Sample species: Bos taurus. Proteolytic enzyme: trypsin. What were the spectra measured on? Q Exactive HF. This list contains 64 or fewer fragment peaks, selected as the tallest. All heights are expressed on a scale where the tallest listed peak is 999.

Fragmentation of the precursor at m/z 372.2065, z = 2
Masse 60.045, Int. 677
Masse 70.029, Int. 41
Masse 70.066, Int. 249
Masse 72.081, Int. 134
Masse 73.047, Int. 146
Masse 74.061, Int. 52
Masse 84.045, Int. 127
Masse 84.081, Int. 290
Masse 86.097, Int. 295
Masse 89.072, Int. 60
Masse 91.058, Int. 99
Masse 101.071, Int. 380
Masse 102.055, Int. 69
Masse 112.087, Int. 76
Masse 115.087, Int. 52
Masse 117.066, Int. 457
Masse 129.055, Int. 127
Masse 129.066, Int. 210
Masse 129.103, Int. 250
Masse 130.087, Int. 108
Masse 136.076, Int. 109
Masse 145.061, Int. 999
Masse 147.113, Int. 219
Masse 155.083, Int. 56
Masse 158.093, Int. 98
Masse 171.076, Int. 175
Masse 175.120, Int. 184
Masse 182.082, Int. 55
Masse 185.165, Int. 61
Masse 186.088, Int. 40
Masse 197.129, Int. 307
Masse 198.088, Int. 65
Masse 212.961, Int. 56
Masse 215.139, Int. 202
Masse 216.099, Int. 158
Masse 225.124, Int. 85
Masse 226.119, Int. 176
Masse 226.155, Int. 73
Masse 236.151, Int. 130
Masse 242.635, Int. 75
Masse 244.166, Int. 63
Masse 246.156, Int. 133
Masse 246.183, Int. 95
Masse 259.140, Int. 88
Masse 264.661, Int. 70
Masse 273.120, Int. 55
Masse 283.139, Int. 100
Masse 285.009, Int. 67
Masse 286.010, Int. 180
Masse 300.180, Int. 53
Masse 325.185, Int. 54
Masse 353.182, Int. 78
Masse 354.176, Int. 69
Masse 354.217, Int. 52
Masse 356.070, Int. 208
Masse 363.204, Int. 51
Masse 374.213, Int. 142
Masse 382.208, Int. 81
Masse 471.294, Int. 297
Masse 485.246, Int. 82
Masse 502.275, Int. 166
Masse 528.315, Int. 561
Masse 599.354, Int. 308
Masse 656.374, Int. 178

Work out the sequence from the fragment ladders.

The neutral mass calculated from the precursor m/z 372.2065 and charge 2+ is 742.398 Da.

y ladder, read from the C-terminal end, beginning with water plus a proton (19.018):
y1 147.113: +128.095 = K
y2 246.183: +99.070 = V
y4 471.294: +225.111 = a gap consistent with P + Q
y5 528.315: +57.021 = G
y6 599.354: +71.039 = A
y7 656.374: +57.020 = G
From the last y ion to the intact peptide (MH+): 87.03 = S

b ladder (N-terminus first), start = proton (1.007):
b2 145.061: +144.054 = a gap consistent with G + S
b3 216.099: +71.038 = A
b4 273.120: +57.021 = G

The steps fix SGAG{225.111}VK, where a mass stands for residues that they leave open.

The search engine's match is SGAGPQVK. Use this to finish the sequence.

PQ weighs 225.111, for the gap of 225.111.
Peptide mass: 742.397 Da (calculated).

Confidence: confident, 99%
Identified fragments: b_2 145.06; a_1 60.05; y_5 528.32; a_2 117.07; imm(Q) 101.07; y_6 599.35; y_4 471.29; imm(K-NH3) 84.08; y_1-H2O 129.10; imm(P) 70.07; y_1 147.11; internal GA 129.07; y_7 656.37; internal PQ 226.12; b_3 216.10; imm(V) 72.08; y_4++ 236.15; imm(Q-NH3) 84.05; y_1-NH3 130.09; internal GPQ 283.14; y_2 246.18; internal GPQV 382.21; y_5++ 264.66; internal AGPQ 354.18; b_3-H2O 198.09; internal GP 155.08; b_4 273.12; y_6++ 300.18; precursor-H2O++ 363.20; internal GAG 186.09